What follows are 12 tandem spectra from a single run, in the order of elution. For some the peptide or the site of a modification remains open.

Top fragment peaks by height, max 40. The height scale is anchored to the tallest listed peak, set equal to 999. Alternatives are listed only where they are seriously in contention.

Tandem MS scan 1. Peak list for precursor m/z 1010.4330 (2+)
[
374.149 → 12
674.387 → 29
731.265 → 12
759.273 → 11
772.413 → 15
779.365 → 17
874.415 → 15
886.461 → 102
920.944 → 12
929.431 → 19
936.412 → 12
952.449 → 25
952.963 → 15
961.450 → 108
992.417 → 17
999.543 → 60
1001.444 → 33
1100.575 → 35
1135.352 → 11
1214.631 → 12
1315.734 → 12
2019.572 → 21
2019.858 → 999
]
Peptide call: SSS(ph)DTM(ox)TNTLPDLKEER
Confidence: low
Alternative assignments: SSSDT(ph)M(ox)TNTLPDLKEER (very low); SSSDTM(ox)T(ph)NTLPDLKEER (very low); S(ph)SSDTM(ox)TNTLPDLKEER (very low)
Ions assigned, taking the likeliest candidate:
[
374.149 → 12 unknown
674.387 → 29 y5
731.265 → 12 unknown
759.273 → 11 unknown
772.413 → 15 unknown
779.365 → 17 unknown
874.415 → 15 y15-H3PO4^2
886.461 → 102 y7
920.944 → 12 unknown
929.431 → 19 unknown
936.412 → 12 unknown
952.449 → 25 unknown
952.963 → 15 unknown
961.450 → 108 precursor-H3PO4^2
992.417 → 17 unknown
999.543 → 60 y8
1001.444 → 33 unknown
1100.575 → 35 y9
1135.352 → 11 unknown
1214.631 → 12 y10
1315.734 → 12 unknown
2019.572 → 21 unknown
2019.858 → 999 precursor
]

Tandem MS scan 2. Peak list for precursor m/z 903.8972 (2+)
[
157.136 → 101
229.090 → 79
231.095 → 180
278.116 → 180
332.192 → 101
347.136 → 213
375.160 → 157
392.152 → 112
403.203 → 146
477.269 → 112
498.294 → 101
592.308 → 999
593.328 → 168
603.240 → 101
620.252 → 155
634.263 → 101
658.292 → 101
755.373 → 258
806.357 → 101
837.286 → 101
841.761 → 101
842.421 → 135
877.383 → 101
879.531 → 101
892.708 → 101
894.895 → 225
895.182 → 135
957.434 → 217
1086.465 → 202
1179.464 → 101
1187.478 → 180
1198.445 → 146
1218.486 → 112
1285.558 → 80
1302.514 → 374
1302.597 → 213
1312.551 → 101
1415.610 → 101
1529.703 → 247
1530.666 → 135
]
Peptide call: YNGGIDTEDSYPYNAK
Confidence: very high
Elemental formula: C79H111N19O30 | Precursor mass error: +3.0 ppm
Ions assigned:
[
157.136 → 101 unknown
229.090 → 79 unknown
231.095 → 180 unknown
278.116 → 180 b2
332.192 → 101 y3
347.136 → 213 unknown
375.160 → 157 unknown
392.152 → 112 b4
403.203 → 146 unknown
477.269 → 112 unknown
498.294 → 101 unknown
592.308 → 999 y5
593.328 → 168 unknown
603.240 → 101 b6-NH3
620.252 → 155 unknown
634.263 → 101 unknown
658.292 → 101 unknown
755.373 → 258 y6
806.357 → 101 unknown
837.286 → 101 unknown
841.761 → 101 unknown
842.421 → 135 y7
877.383 → 101 unknown
879.531 → 101 unknown
892.708 → 101 unknown
894.895 → 225 precursor-H2O^2
895.182 → 135 unknown
957.434 → 217 y8
1086.465 → 202 y9
1179.464 → 101 unknown
1187.478 → 180 unknown
1198.445 → 146 b11-NH3
1218.486 → 112 unknown
1285.558 → 80 unknown
1302.514 → 374 unknown
1302.597 → 213 unknown
1312.551 → 101 b12
1415.610 → 101 y12
1529.703 → 247 y14
1530.666 → 135 unknown
]

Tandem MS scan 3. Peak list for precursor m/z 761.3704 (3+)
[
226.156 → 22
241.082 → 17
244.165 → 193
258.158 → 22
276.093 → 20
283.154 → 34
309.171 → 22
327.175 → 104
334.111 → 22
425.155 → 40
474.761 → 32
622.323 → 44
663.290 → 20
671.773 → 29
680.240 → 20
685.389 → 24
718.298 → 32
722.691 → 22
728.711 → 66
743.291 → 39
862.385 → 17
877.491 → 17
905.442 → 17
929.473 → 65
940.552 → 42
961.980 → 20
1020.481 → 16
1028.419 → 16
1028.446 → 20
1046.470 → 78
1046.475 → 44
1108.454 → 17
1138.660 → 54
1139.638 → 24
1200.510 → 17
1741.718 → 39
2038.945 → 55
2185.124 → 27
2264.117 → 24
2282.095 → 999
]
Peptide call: RTS(ph)PPRSTT(ph)PTPTGSGLAIPK
Confidence: low
Alternative assignments: RTS(ph)PPRST(ph)TPTPTGSGLAIPK (very low); RTS(ph)PPRS(ph)TTPTPTGSGLAIPK (very low)
Ions assigned, taking the likeliest candidate:
[
226.156 → 22 y2-H2O
241.082 → 17 unknown
244.165 → 193 y2
258.158 → 22 b2
276.093 → 20 unknown
283.154 → 34 unknown
309.171 → 22 unknown
327.175 → 104 b3-H3PO4
334.111 → 22 unknown
425.155 → 40 b3
474.761 → 32 unknown
622.323 → 44 unknown
663.290 → 20 unknown
671.773 → 29 b11^2
680.240 → 20 unknown
685.389 → 24 unknown
718.298 → 32 unknown
722.691 → 22 unknown
728.711 → 66 precursor-H3PO4^3
743.291 → 39 unknown
862.385 → 17 b7
877.491 → 17 unknown
905.442 → 17 unknown
929.473 → 65 y18^2
940.552 → 42 y10
961.980 → 20 unknown
1020.481 → 16 unknown
1028.419 → 16 unknown
1028.446 → 20 unknown
1046.470 → 78 unknown
1046.475 → 44 b9-H3PO4
1108.454 → 17 unknown
1138.660 → 54 y12
1139.638 → 24 unknown
1200.510 → 17 unknown
1741.718 → 39 b16
2038.945 → 55 b19
2185.124 → 27 unknown
2264.117 → 24 unknown
2282.095 → 999 precursor
]

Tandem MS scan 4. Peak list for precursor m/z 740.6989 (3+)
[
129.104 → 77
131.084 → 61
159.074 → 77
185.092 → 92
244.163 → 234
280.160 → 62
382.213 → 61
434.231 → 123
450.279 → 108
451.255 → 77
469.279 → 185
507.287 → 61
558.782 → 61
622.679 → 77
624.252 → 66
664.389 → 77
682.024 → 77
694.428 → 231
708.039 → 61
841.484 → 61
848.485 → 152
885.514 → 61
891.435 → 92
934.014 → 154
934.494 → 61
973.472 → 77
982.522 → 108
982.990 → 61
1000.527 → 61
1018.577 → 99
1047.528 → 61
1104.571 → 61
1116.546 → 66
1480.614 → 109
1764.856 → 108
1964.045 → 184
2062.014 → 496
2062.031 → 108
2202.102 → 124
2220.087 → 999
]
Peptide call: GTPSLTPRLT(ph)PTGS(ph)PKPQPK
Confidence: low
Alternative assignments: GTPSLT(ph)PRLTPTGS(ph)PKPQPK (very low); GTPS(ph)LTPRLTPTGS(ph)PKPQPK (very low); GTPSLTPRLT(ph)PT(ph)GSPKPQPK (very low)
Ions assigned, taking the likeliest candidate:
[
129.104 → 77 y1-H2O
131.084 → 61 unknown
159.074 → 77 b2
185.092 → 92 unknown
244.163 → 234 y2
280.160 → 62 unknown
382.213 → 61 unknown
434.231 → 123 unknown
450.279 → 108 unknown
451.255 → 77 unknown
469.279 → 185 y4
507.287 → 61 unknown
558.782 → 61 y10^2
622.679 → 77 unknown
624.252 → 66 unknown
664.389 → 77 unknown
682.024 → 77 unknown
694.428 → 231 y6
708.039 → 61 precursor-H3PO4^3
841.484 → 61 unknown
848.485 → 152 unknown
885.514 → 61 unknown
891.435 → 92 unknown
934.014 → 154 unknown
934.494 → 61 unknown
973.472 → 77 unknown
982.522 → 108 y18-H3PO4^2
982.990 → 61 y17^2
1000.527 → 61 unknown
1018.577 → 99 y10-H3PO4
1047.528 → 61 unknown
1104.571 → 61 unknown
1116.546 → 66 y10
1480.614 → 109 unknown
1764.856 → 108 y15
1964.045 → 184 y18-H3PO4
2062.014 → 496 y18
2062.031 → 108 unknown
2202.102 → 124 unknown
2220.087 → 999 precursor
]

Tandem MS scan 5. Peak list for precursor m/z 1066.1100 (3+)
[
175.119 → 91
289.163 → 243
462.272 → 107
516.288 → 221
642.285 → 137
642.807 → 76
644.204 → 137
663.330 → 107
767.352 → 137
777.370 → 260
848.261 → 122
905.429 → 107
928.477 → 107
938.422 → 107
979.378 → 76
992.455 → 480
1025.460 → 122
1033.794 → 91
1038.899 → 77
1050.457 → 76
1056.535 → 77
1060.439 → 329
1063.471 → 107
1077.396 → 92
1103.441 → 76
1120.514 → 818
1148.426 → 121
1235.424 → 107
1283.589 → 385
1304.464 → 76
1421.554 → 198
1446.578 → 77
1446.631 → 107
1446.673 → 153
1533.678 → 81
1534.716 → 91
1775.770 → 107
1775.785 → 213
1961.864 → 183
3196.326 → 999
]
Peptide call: NQS(ph)FSGM(ox)TQASSVNQSYYGASQNM(ox)GGINR
Confidence: moderate
Alternative assignments: NQSFS(ph)GM(ox)TQASSVNQSYYGASQNM(ox)GGINR (very low)
Ions assigned, taking the likeliest candidate:
[
175.119 → 91 y1
289.163 → 243 y2
462.272 → 107 unknown
516.288 → 221 y5
642.285 → 137 y12^2
642.807 → 76 unknown
644.204 → 137 b5
663.330 → 107 y6
767.352 → 137 y14^2
777.370 → 260 y7
848.261 → 122 b7
905.429 → 107 y8
928.477 → 107 unknown
938.422 → 107 unknown
979.378 → 76 b9-H3PO4
992.455 → 480 y9
1025.460 → 122 unknown
1033.794 → 91 unknown
1038.899 → 77 unknown
1050.457 → 76 unknown
1056.535 → 77 unknown
1060.439 → 329 precursor-NH3^3
1063.471 → 107 unknown
1077.396 → 92 unknown
1103.441 → 76 unknown
1120.514 → 818 y11
1148.426 → 121 b10
1235.424 → 107 b11
1283.589 → 385 y12
1304.464 → 76 b12-H2O
1421.554 → 198 b13
1446.578 → 77 unknown
1446.631 → 107 y13
1446.673 → 153 unknown
1533.678 → 81 y14
1534.716 → 91 unknown
1775.770 → 107 y16
1775.785 → 213 unknown
1961.864 → 183 y18
3196.326 → 999 precursor
]

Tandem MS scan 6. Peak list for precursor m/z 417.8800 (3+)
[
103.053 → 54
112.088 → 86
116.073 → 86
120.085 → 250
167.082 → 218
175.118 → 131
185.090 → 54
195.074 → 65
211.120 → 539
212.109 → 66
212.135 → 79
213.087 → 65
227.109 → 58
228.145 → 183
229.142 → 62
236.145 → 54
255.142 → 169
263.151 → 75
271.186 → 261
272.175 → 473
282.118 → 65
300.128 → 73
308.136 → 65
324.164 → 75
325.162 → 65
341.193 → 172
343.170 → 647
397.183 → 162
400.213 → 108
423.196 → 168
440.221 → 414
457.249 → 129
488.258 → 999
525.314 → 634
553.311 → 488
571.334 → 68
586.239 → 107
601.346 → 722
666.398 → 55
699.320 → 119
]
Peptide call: ARDPILFS(ph)PR
Confidence: very high
Elemental formula: C53H87N16O17P | Precursor mass error: +0.7 ppm
Ions assigned:
[
103.053 → 54 unknown
112.088 → 86 Imm-R-NH3
116.073 → 86 unknown
120.085 → 250 unknown
167.082 → 218 unknown
175.118 → 131 y1
185.090 → 54 internal-DP-CO
195.074 → 65 unknown
211.120 → 539 b2-NH3
212.109 → 66 unknown
212.135 → 79 unknown
213.087 → 65 internal-DP
227.109 → 58 unknown
228.145 → 183 b2
229.142 → 62 unknown
236.145 → 54 unknown
255.142 → 169 y2-NH3
263.151 → 75 unknown
271.186 → 261 unknown
272.175 → 473 y2
282.118 → 65 unknown
300.128 → 73 unknown
308.136 → 65 unknown
324.164 → 75 unknown
325.162 → 65 b3-H2O
341.193 → 172 y3-H3PO4
343.170 → 647 b3
397.183 → 162 unknown
400.213 → 108 unknown
423.196 → 168 b4-NH3
440.221 → 414 b4
457.249 → 129 unknown
488.258 → 999 y4-H3PO4
525.314 → 634 a5
553.311 → 488 b5
571.334 → 68 unknown
586.239 → 107 y4
601.346 → 722 y5-H3PO4
666.398 → 55 b6
699.320 → 119 y5
]

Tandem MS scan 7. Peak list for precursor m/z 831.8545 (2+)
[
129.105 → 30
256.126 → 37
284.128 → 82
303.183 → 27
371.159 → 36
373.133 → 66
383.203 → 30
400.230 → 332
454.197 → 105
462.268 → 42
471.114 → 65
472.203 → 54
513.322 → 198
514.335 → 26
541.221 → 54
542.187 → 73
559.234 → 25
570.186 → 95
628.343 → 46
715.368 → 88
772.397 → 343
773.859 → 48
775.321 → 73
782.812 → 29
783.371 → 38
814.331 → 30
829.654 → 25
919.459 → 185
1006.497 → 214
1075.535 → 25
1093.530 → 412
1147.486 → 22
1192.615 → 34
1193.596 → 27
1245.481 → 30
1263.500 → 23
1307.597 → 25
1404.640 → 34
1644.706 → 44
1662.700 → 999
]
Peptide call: TSS(ph)DVSSFGSDLPQR
Confidence: low
Alternative assignments: TS(ph)SDVSSFGSDLPQR (very low); T(ph)SSDVSSFGSDLPQR (very low)
Ions assigned, taking the likeliest candidate:
[
129.105 → 30 unknown
256.126 → 37 unknown
284.128 → 82 unknown
303.183 → 27 y2
371.159 → 36 unknown
373.133 → 66 b4-H3PO4
383.203 → 30 y3-NH3
400.230 → 332 y3
454.197 → 105 unknown
462.268 → 42 unknown
471.114 → 65 b4
472.203 → 54 b5-H3PO4
513.322 → 198 y4
514.335 → 26 unknown
541.221 → 54 unknown
542.187 → 73 a5
559.234 → 25 b6-H3PO4
570.186 → 95 b5
628.343 → 46 y5
715.368 → 88 y6
772.397 → 343 y7
773.859 → 48 unknown
775.321 → 73 unknown
782.812 → 29 unknown
783.371 → 38 unknown
814.331 → 30 unknown
829.654 → 25 unknown
919.459 → 185 y8
1006.497 → 214 y9
1075.535 → 25 y10-H2O
1093.530 → 412 y10
1147.486 → 22 unknown
1192.615 → 34 y11
1193.596 → 27 unknown
1245.481 → 30 b12-H2O
1263.500 → 23 b12
1307.597 → 25 y12
1404.640 → 34 unknown
1644.706 → 44 unknown
1662.700 → 999 precursor
]

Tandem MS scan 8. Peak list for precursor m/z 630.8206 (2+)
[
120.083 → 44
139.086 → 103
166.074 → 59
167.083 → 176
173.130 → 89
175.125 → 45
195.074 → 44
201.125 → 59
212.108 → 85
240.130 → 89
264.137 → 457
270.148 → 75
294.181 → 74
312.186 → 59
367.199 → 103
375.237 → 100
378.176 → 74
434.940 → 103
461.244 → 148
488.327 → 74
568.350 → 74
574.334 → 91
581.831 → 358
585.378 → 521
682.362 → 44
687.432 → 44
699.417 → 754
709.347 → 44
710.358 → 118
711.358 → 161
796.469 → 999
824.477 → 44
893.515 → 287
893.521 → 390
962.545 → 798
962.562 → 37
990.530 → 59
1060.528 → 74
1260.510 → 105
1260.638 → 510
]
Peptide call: SLS(ph)PPNPLTVR
Confidence: very high
Elemental formula: C52H90N15O19P | Precursor mass error: -0.7 ppm
Ions assigned:
[
120.083 → 44 unknown
139.086 → 103 unknown
166.074 → 59 unknown
167.083 → 176 unknown
173.130 → 89 a2
175.125 → 45 unknown
195.074 → 44 unknown
201.125 → 59 b2
212.108 → 85 unknown
240.130 → 89 unknown
264.137 → 457 unknown
270.148 → 75 b3-H3PO4
294.181 → 74 unknown
312.186 → 59 unknown
367.199 → 103 b4-H3PO4
375.237 → 100 y3
378.176 → 74 unknown
434.940 → 103 unknown
461.244 → 148 unknown
488.327 → 74 y4
568.350 → 74 y5-NH3
574.334 → 91 unknown
581.831 → 358 precursor-H3PO4^2
585.378 → 521 y5
682.362 → 44 unknown
687.432 → 44 unknown
699.417 → 754 y6
709.347 → 44 unknown
710.358 → 118 unknown
711.358 → 161 unknown
796.469 → 999 y7
824.477 → 44 unknown
893.515 → 287 unknown
893.521 → 390 y8
962.545 → 798 y9-H3PO4
962.562 → 37 unknown
990.530 → 59 unknown
1060.528 → 74 y9
1260.510 → 105 unknown
1260.638 → 510 precursor
]

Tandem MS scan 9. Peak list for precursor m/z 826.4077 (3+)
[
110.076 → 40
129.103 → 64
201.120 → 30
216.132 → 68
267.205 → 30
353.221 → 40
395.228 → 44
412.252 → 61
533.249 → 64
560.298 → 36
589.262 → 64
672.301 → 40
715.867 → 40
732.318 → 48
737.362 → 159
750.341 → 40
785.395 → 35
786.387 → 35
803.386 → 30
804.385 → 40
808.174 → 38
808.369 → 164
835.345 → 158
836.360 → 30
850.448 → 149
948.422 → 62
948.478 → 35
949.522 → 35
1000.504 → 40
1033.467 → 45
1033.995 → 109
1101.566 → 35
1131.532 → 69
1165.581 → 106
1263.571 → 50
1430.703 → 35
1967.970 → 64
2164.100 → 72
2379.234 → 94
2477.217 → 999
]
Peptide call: SKPVPFSEQTISEVLGAS(ph)NHAAK
Confidence: high
Elemental formula: C105H170N29O38P | Precursor mass error: +0.5 ppm
Ions assigned:
[
110.076 → 40 unknown
129.103 → 64 y1-H2O
201.120 → 30 y2-NH3
216.132 → 68 b2
267.205 → 30 unknown
353.221 → 40 unknown
395.228 → 44 b4-NH3
412.252 → 61 b4
533.249 → 64 unknown
560.298 → 36 unknown
589.262 → 64 internal-PFSEQ
672.301 → 40 unknown
715.867 → 40 b13^2
732.318 → 48 unknown
737.362 → 159 y8-H3PO4
750.341 → 40 unknown
785.395 → 35 unknown
786.387 → 35 unknown
803.386 → 30 y15^2
804.385 → 40 unknown
808.174 → 38 unknown
808.369 → 164 unknown
835.345 → 158 y8
836.360 → 30 unknown
850.448 → 149 b16^2
948.422 → 62 y9
948.478 → 35 unknown
949.522 → 35 y10-H3PO4
1000.504 → 40 b9
1033.467 → 45 y19^2
1033.995 → 109 unknown
1101.566 → 35 b10
1131.532 → 69 y21^2
1165.581 → 106 y12-H3PO4
1263.571 → 50 y12
1430.703 → 35 b13
1967.970 → 64 y19-H3PO4
2164.100 → 72 y21-H3PO4
2379.234 → 94 unknown
2477.217 → 999 unknown
]

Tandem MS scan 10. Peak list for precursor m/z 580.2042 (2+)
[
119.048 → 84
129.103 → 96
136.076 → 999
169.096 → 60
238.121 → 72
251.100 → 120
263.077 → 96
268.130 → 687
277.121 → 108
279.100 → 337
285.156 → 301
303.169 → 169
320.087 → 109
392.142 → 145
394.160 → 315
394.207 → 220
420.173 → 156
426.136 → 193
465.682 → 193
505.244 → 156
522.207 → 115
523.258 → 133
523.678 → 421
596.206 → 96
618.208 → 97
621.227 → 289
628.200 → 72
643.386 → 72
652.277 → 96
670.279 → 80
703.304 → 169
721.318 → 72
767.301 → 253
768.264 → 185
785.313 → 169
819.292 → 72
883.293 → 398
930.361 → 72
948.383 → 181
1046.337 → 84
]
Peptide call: (ac)-AYDM(ox)GYSS(ph)K
Confidence: moderate
Alternative assignments: (ac)-AYDM(ox)GYS(ph)SK (very low)
Ions assigned, taking the likeliest candidate:
[
119.048 → 84 unknown
129.103 → 96 y1-H2O
136.076 → 999 Imm-Y
169.096 → 60 unknown
238.121 → 72 unknown
251.100 → 120 internal-YS
263.077 → 96 unknown
268.130 → 687 unknown
277.121 → 108 b2
279.100 → 337 internal-YD
285.156 → 301 unknown
303.169 → 169 y3-H3PO4
320.087 → 109 unknown
392.142 → 145 b3
394.160 → 315 unknown
394.207 → 220 unknown
420.173 → 156 unknown
426.136 → 193 internal-YDM(ox)
465.682 → 193 unknown
505.244 → 156 unknown
522.207 → 115 unknown
523.258 → 133 y5-H3PO4
523.678 → 421 y8^2
596.206 → 96 b5
618.208 → 97 unknown
621.227 → 289 y5
628.200 → 72 unknown
643.386 → 72 unknown
652.277 → 96 unknown
670.279 → 80 y6-H3PO4
703.304 → 169 unknown
721.318 → 72 unknown
767.301 → 253 unknown
768.264 → 185 y6
785.313 → 169 y7-H3PO4
819.292 → 72 y7-CH4SO
883.293 → 398 y7
930.361 → 72 unknown
948.383 → 181 y8-H3PO4
1046.337 → 84 y8
]

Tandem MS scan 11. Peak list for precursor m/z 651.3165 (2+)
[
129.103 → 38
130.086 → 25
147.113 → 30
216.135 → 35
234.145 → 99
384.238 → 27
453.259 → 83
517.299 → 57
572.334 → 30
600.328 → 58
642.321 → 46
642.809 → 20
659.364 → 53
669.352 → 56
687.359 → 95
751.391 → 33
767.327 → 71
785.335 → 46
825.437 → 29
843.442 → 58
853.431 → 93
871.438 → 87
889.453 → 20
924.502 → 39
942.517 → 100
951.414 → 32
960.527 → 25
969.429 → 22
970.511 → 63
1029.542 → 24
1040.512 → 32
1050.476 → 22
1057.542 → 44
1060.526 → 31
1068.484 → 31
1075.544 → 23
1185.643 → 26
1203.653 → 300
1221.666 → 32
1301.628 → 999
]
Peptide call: RLNS(ph)FSPSVSK
Confidence: very high
Elemental formula: C53H89N16O20P | Precursor mass error: +0.6 ppm
Ions assigned:
[
129.103 → 38 y1-H2O
130.086 → 25 y1-NH3
147.113 → 30 y1
216.135 → 35 y2-H2O
234.145 → 99 y2
384.238 → 27 b3
453.259 → 83 b4-H3PO4
517.299 → 57 y5
572.334 → 30 unknown
600.328 → 58 b5-H3PO4
642.321 → 46 precursor-H2O^2
642.809 → 20 precursor-NH3^2
659.364 → 53 unknown
669.352 → 56 unknown
687.359 → 95 b6-H3PO4
751.391 → 33 y7
767.327 → 71 b6-H2O
785.335 → 46 b6
825.437 → 29 unknown
843.442 → 58 unknown
853.431 → 93 unknown
871.438 → 87 b8-H3PO4
889.453 → 20 unknown
924.502 → 39 unknown
942.517 → 100 unknown
951.414 → 32 b8-H2O
960.527 → 25 unknown
969.429 → 22 b8
970.511 → 63 b9-H3PO4
1029.542 → 24 unknown
1040.512 → 32 unknown
1050.476 → 22 b9-H2O
1057.542 → 44 b10-H3PO4
1060.526 → 31 unknown
1068.484 → 31 b9
1075.544 → 23 unknown
1185.643 → 26 unknown
1203.653 → 300 unknown
1221.666 → 32 unknown
1301.628 → 999 precursor
]

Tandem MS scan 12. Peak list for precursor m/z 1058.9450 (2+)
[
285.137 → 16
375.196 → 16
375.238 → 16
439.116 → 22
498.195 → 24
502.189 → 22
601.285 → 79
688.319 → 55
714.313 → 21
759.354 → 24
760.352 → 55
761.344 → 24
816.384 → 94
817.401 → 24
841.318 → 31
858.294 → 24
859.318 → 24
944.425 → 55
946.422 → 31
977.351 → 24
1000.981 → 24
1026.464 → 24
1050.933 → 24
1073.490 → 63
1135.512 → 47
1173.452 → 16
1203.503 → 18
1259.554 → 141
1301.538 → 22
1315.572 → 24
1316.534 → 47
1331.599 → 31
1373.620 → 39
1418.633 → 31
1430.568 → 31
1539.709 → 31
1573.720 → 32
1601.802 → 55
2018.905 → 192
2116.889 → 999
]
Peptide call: VYS(ph)NSNLGEEQGASPEEAR
Confidence: low
Alternative assignments: VYSNS(ph)NLGEEQGASPEEAR (very low)
Ions assigned, taking the likeliest candidate:
[
285.137 → 16 unknown
375.196 → 16 y3
375.238 → 16 unknown
439.116 → 22 unknown
498.195 → 24 unknown
502.189 → 22 unknown
601.285 → 79 y5
688.319 → 55 y6
714.313 → 21 unknown
759.354 → 24 y7
760.352 → 55 b7-H3PO4
761.344 → 24 unknown
816.384 → 94 y8
817.401 → 24 unknown
841.318 → 31 b7-NH3
858.294 → 24 unknown
859.318 → 24 unknown
944.425 → 55 y9
946.422 → 31 b9-H3PO4
977.351 → 24 unknown
1000.981 → 24 unknown
1026.464 → 24 unknown
1050.933 → 24 unknown
1073.490 → 63 y10
1135.512 → 47 unknown
1173.452 → 16 b10
1203.503 → 18 unknown
1259.554 → 141 y12
1301.538 → 22 unknown
1315.572 → 24 unknown
1316.534 → 47 unknown
1331.599 → 31 b13-H3PO4
1373.620 → 39 unknown
1418.633 → 31 b14-H3PO4
1430.568 → 31 unknown
1539.709 → 31 unknown
1573.720 → 32 y15
1601.802 → 55 unknown
2018.905 → 192 unknown
2116.889 → 999 unknown
]

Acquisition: The study looks for phosphoproteins that act downstream of SnRK2 protein kinases in abscisic acid (ABA) signalling in the moss Physcomitrella patens. Phosphoproteomes of a SnRK2 quadruple knockout mutant were measured by label-free LC-MS/MS, presumably alongside wild type. Phosphopeptide analysis by LC-MS/MS on a TripleTOF 5600; identification with Mascot and label-free quantification with Skyline. Experimental condition: organism: Physcomitrella patens. Protein digestion was performed with trypsin. For these measurements the instrument was TripleTOF 5600.